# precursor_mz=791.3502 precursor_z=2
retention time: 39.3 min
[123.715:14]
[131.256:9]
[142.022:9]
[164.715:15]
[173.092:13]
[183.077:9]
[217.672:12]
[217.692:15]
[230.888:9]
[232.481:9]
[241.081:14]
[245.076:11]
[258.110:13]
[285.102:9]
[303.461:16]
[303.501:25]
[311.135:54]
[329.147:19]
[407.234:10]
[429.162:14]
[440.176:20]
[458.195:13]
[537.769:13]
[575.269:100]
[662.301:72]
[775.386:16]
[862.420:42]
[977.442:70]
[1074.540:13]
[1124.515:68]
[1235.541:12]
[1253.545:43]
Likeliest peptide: EAQEFDSLSPDESK [very strong]
Modifications: none | Precursor mass error: +1.0 ppm | Share of listed intensity explained: 75% | Cleavages seen: 7 of 13 | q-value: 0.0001 | From protein: Reticulocalbin-3 (CG9112, Q7K1W8) | Protein positions: 79-92 | Neutral mass: 1580.686 Da | Stretches of unproven order: E1-Q3, P10-K14
Marked peaks: 173.092 -> a2+ | 183.077 -> b2-H2O+ | 245.076 -> int. DE | 258.110 -> int. QE | 311.135 -> b3-H2O+ | 329.147 -> b3+ | 429.162 -> int. SPDE | 440.176 -> b4-H2O+ | 458.195 -> b4+ | 575.269 -> y5+ | 662.301 -> y6+ | 775.386 -> y7+ | 862.420 -> y8+ | 977.442 -> y9+ | 1124.515 -> y10+ | 1235.541 -> y11-H2O+ | 1253.545 -> y11+

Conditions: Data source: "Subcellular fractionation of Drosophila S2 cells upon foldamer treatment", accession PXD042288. Sample from Drosophila melanogaster. Protease used: trypsin. Data were collected with HCD fragmentation on Q Exactive HF.